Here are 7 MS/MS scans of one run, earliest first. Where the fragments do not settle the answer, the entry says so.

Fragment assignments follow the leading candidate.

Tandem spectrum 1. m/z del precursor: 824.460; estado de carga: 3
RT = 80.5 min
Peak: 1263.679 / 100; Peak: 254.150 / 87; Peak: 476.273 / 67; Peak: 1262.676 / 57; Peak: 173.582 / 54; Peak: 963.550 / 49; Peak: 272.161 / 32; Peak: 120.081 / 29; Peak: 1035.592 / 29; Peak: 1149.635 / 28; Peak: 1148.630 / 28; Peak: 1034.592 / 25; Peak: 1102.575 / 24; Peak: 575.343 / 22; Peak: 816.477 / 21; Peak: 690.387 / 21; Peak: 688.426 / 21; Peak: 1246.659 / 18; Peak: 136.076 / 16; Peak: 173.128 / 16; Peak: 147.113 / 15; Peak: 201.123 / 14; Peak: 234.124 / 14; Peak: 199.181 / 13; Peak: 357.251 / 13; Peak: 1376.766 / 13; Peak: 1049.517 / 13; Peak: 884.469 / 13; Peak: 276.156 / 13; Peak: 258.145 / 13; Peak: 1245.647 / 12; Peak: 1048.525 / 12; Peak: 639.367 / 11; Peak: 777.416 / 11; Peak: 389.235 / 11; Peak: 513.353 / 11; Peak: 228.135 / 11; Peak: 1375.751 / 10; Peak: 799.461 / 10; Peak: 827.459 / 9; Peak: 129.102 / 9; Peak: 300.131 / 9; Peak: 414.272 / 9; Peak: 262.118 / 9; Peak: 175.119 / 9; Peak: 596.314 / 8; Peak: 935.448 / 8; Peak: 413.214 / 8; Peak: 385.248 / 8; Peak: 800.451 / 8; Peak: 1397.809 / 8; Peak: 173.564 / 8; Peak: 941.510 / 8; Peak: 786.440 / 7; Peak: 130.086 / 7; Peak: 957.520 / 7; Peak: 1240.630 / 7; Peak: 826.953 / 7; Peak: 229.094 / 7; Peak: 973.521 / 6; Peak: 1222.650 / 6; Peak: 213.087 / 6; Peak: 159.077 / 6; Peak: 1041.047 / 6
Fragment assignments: 129.102 (y1-H2O) | 130.086 (y1-NH3) | 147.113 (y1) | 414.272 (y4) | 786.440 (y7) | 957.520 (y9)
Suggested sequence: GPAIGGALPGISIQGPQGNLQMPGIK - possible, 60%; alternatively none of these - possible, 40%
Likely interfering peptide: ASLINNAFQLVSIEK, charge 2, m/z 823.96; its peaks: 159.077 (b2) | 272.161 (b3) | 276.156 (y2) | 476.273 (y4) | 575.343 (y5) | 688.426 (y6) | 816.477 (y7) | 963.550 (y8) | 1034.592 (y9) | 1148.630 (y10) | 1262.676 (y11) | 1375.751 (y12)

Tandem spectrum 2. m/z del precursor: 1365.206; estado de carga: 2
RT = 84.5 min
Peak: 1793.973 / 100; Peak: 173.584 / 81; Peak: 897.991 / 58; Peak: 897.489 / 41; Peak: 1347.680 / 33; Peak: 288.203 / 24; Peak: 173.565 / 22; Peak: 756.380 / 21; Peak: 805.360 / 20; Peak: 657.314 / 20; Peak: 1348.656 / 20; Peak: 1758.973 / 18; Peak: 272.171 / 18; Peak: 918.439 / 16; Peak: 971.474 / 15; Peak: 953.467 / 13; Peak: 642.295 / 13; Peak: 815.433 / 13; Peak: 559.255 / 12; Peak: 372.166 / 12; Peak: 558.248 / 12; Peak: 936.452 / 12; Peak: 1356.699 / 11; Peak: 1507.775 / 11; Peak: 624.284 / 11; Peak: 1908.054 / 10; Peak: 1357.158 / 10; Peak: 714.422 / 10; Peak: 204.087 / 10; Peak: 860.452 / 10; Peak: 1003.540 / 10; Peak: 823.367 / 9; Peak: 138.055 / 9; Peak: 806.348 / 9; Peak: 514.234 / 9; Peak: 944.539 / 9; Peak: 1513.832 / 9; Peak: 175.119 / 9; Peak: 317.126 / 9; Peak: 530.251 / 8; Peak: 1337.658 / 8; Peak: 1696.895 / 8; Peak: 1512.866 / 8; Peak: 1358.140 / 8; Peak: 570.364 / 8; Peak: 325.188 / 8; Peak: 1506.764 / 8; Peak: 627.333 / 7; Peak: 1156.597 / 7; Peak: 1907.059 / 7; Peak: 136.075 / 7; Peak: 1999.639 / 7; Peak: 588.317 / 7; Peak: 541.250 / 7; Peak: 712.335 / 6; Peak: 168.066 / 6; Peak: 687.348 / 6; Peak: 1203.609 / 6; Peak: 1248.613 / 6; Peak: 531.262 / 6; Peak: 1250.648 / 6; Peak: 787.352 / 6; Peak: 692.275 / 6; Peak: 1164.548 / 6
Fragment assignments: 136.075 (immonium Y) | 175.119 (y1) | 288.203 (y2) | 317.126 (internal-GMQ) | 531.262 (a5) | 541.250 (b5-H2O) | 559.255 (b5) | 642.295 (b6-H2O) | 714.422 (y6) | 805.360 (b7-H2O) | 806.348 (b7-NH3) | 823.367 (b7) | 897.489 (y17++) | 897.991 (y17++ iso1) | 918.439 (b8-H2O) | 936.452 (b8) | 1003.540 (y9) | 1203.609 (y11) | 1356.699 (precursor-NH3++) | 1696.895 (y16) | 1793.973 (y17) | 1907.059 (y18) | 1908.054 (y18 iso1)
Suggested sequence: EGMQLTYLPPSPVLAESTTPITDIR - probable, 90%
Modifications: none | Residues the ladder does not order: E1-L5, T6-Y7, P10-L14, A15-E16, S17-T19, P20-D23

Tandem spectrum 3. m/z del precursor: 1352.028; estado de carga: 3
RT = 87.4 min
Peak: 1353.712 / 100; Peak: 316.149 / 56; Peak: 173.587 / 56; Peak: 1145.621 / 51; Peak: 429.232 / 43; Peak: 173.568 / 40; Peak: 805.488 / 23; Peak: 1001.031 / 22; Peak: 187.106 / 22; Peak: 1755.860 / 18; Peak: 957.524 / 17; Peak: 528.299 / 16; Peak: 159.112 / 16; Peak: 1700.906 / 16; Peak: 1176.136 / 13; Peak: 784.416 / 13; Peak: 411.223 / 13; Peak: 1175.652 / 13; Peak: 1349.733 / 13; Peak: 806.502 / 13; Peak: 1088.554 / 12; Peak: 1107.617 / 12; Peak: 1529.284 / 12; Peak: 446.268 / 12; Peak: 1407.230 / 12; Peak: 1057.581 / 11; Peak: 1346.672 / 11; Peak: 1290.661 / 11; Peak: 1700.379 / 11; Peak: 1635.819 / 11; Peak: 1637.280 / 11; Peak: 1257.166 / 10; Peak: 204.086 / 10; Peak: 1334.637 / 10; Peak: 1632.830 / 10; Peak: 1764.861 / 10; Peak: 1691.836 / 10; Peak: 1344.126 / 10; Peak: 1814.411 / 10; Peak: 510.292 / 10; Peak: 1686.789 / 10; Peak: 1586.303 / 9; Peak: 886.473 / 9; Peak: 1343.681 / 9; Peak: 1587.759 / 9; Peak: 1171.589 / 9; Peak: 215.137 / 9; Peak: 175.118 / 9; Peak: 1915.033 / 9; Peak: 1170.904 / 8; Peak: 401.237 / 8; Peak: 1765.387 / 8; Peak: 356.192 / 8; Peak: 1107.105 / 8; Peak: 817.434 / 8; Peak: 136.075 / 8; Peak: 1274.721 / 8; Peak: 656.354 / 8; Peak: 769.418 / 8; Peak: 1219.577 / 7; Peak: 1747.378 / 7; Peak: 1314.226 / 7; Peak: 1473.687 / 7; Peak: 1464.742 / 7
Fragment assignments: 136.075 (immonium Y) | 159.112 (a2) | 175.118 (y1) | 187.106 (b2) | 316.149 (b3) | 356.192 (internal-VQQ) | 401.237 (a4) | 411.223 (b4-H2O) | 429.232 (b4) | 446.268 (y4) | 510.292 (b5-H2O) | 528.299 (b5) | 656.354 (b6) | 784.416 (b7) | 805.488 (y7) | 957.524 (y18++) | 1001.031 (y19++) | 1057.581 (y20++) | 1107.105 (y21++) | 1145.621 (y10) | 1175.652 (y22++) | 1257.166 (y23++) | 1586.303 (y29++) | 1632.830 (y15) | 1635.819 (y30++) | 1686.789 (b15-H2O)
Suggested sequence: SVELVQQVDEDDAIYHVISPALSGNTKPQDFVILASR - probable, 90%
Modifications: none | Residues the ladder does not order: S1-V2, D9-I14, P20-L22, S23-K27, P28-D30, F31-I33, L34-S36

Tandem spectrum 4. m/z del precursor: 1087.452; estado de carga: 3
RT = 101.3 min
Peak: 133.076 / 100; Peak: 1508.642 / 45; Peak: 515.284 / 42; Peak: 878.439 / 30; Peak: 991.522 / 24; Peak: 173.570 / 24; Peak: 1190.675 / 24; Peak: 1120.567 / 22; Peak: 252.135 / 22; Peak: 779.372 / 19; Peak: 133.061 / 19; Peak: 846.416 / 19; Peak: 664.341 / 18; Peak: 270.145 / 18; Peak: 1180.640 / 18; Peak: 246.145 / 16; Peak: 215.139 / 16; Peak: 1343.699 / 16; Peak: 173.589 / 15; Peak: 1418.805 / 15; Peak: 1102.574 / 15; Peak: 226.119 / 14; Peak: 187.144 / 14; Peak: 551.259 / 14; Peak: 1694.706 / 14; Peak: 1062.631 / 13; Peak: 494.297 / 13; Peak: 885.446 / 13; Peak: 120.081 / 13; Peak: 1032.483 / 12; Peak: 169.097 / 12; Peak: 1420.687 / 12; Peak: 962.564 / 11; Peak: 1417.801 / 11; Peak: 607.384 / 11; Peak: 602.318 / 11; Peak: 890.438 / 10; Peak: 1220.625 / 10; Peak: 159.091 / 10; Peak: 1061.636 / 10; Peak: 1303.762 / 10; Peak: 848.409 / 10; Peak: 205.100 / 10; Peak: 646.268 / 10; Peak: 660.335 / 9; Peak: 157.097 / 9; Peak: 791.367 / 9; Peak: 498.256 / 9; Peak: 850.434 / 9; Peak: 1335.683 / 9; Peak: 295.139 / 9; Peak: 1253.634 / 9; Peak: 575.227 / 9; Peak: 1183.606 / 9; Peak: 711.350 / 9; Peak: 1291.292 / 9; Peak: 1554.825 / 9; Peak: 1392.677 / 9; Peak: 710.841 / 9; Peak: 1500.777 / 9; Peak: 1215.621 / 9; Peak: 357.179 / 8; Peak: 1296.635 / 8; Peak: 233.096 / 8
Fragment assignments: 159.091 (immonium W) | 575.227 (b4-NH3) | 646.268 (b5-NH3) | 660.335 (y5) | 846.416 (y6) | 1508.642 (y11) | 1694.706 (y13)
Suggested sequence: QWNYAC(+45.99)MPTPQSLGEPTEC(+45.99)WWEEINR - possible, 60%; alternatively none of these - possible, 40%

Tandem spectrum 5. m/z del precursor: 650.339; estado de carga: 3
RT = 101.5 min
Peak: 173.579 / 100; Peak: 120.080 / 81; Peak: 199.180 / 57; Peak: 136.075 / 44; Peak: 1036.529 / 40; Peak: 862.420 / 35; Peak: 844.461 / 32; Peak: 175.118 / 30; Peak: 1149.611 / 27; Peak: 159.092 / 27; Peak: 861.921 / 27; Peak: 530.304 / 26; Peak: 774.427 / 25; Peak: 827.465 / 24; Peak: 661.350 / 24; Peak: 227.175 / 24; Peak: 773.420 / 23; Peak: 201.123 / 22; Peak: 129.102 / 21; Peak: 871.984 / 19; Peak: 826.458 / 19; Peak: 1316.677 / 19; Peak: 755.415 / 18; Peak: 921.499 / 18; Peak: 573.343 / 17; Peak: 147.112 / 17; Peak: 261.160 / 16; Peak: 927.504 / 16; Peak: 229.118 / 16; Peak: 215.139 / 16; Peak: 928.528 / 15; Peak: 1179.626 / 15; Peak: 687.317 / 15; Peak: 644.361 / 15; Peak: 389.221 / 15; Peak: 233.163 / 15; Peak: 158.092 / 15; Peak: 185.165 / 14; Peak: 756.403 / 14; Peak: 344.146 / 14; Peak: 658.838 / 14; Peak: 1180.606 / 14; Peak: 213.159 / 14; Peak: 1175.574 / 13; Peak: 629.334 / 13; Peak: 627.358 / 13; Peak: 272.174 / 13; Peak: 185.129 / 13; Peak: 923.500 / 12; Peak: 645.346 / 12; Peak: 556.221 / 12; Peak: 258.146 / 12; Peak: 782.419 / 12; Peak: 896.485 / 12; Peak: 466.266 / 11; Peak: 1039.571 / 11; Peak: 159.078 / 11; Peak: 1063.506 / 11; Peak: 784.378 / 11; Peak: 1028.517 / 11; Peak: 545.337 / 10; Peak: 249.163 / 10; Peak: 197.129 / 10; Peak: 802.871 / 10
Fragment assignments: 120.080 (immonium F) | 158.092 (y1-NH3) | 175.118 (y1) | 199.180 (a2) | 227.175 (b2) | 530.304 (y5) | 661.350 (y6) | 774.427 (y7) | 861.921 (y15++) | 862.420 (y15++ iso1) | 921.499 (y8) | 1028.517 (b9) | 1036.529 (y9) | 1149.611 (y10) | 1175.574 (b10)
Suggested sequence: IISDFSHLDFIMGLNAR - confident, 99%
Modifications: none | Residues the ladder does not order: S3-H7, G13-A16

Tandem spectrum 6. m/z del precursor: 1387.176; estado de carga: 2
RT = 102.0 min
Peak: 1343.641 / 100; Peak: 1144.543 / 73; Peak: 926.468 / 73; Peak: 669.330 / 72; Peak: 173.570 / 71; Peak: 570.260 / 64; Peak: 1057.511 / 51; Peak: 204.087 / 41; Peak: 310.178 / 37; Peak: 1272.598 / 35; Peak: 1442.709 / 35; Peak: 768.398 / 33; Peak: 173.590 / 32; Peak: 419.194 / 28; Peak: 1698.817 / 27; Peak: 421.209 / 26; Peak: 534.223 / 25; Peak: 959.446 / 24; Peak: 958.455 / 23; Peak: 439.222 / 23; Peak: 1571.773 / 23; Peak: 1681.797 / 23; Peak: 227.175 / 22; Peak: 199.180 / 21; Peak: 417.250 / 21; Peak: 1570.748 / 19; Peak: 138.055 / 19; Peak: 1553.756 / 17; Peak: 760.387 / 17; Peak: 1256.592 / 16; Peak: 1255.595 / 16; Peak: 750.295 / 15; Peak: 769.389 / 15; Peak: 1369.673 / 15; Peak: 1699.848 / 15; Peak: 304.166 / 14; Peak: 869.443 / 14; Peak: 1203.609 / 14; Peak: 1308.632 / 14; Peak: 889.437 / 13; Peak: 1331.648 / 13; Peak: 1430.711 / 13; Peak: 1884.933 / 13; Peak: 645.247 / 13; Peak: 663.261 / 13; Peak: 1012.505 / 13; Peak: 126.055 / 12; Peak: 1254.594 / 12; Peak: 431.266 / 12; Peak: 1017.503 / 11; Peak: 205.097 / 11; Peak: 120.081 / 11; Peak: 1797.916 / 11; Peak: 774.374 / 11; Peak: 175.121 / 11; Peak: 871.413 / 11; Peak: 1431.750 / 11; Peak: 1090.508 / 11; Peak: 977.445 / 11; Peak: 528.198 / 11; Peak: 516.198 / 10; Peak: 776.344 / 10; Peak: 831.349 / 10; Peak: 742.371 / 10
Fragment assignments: 120.081 (immonium F) | 199.180 (a2) | 205.097 (internal-FG) | 227.175 (b2) | 304.166 (internal-FGV) | 310.178 (y2) | 417.250 (internal-IFGV) | 419.194 (internal-FGVD) | 421.209 (y3-H2O) | 431.266 (b4) | 439.222 (y3) | 570.260 (y4) | 669.330 (y5) | 742.371 (b7-H2O) | 760.387 (b7) | 768.398 (y6) | 869.443 (y7) | 871.413 (b8-H2O) | 889.437 (b8) | 926.468 (y8) | 958.455 (b9-H2O) | 1057.511 (y9) | 1144.543 (y10) | 1203.609 (b11) | 1254.594 (y11-H2O) | 1255.595 (y11-NH3) | 1256.592 (y11-NH3 iso1) | 1272.598 (y11) | 1331.648 (b12) | 1343.641 (y12) | 1430.711 (b13) | 1442.709 (y13) | 1553.756 (y14-NH3) | 1570.748 (y14) | 1681.797 (y15-NH3) | 1698.817 (y15) | 1699.848 (b16-NH3) | 1797.916 (y16) | 1884.933 (y17)
Suggested sequence: LIFGVDDESVQQVAQSMGTVVMEYK - confident, 99%
Modifications: none | Residues the ladder does not order: F3-G4, V5-D7, Y24-K25

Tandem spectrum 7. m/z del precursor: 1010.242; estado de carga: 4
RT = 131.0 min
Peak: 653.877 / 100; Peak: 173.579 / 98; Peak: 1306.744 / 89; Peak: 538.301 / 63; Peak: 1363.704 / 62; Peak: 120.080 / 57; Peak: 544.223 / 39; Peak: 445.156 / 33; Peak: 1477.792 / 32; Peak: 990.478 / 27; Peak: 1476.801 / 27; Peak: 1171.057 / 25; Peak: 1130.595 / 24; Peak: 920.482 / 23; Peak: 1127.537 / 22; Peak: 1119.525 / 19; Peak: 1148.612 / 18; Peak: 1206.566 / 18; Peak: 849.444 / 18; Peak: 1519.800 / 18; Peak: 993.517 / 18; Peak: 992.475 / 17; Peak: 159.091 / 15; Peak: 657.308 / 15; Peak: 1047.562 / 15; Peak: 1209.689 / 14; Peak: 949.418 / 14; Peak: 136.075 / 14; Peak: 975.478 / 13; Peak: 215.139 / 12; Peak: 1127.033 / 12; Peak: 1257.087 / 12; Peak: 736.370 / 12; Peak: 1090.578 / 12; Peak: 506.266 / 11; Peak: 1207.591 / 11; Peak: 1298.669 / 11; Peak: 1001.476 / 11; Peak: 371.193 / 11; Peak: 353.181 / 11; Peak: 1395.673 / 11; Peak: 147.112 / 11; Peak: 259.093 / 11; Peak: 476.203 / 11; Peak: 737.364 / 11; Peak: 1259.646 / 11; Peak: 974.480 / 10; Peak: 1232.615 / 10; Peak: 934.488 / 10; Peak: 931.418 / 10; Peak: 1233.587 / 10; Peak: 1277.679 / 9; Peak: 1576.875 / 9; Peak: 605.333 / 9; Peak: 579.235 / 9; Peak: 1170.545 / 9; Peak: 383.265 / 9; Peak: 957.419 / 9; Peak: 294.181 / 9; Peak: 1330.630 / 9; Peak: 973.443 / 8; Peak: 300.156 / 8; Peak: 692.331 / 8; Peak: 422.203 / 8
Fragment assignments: 120.080 (immonium F) | 136.075 (immonium Y) | 147.112 (y1) | 215.139 (a2) | 294.181 (y2) | 300.156 (internal-EIG) | 353.181 (b3-H2O) | 371.193 (b3) | 538.301 (y4) | 692.331 (b6) | 931.418 (b8-H2O) | 949.418 (b8) | 975.478 (y16++) | 1119.525 (b10) | 1127.033 (y19++) | 1127.537 (y19++ iso1) | 1130.595 (y9) | 1170.545 (y20++) | 1171.057 (y20++ iso1) | 1232.615 (b11) | 1519.800 (y12)
Suggested sequence: ELQSYAQEIGIFFTASGMDEMAVEFLHELNVPFFK - probable, 90%
Modifications: none | Residues the ladder does not order: E1-Q3, S4-A6, Q7-E8, I9-G10, F12-A15, G17-D19, E20-V23, E24-L26, H27-V31, P32-F33
Likely interfering peptide: DAEEVISQTIDTIVDMIK, charge 2, m/z 1010.51; its peaks: 445.156 (b4) | 544.223 (b5) | 605.333 (y5) | 657.308 (b6) | 934.488 (y8) | 973.443 (b9) | 1148.612 (y10) | 1363.704 (y12) | 1476.801 (y13)

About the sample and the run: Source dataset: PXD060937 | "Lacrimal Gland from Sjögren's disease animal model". Sample from Mus musculus. Sample conditions: material: lacrimal gland; strain: NOR/LtJ (NOD-derived); health: Sjögren's disease model (dry eye); time: 38 weeks of age; extract: urea lysate, S-Trap tryptic digest. Protein digestion was performed with trypsin. MS2 spectra: HCD, acquired on Orbitrap Fusion ETD.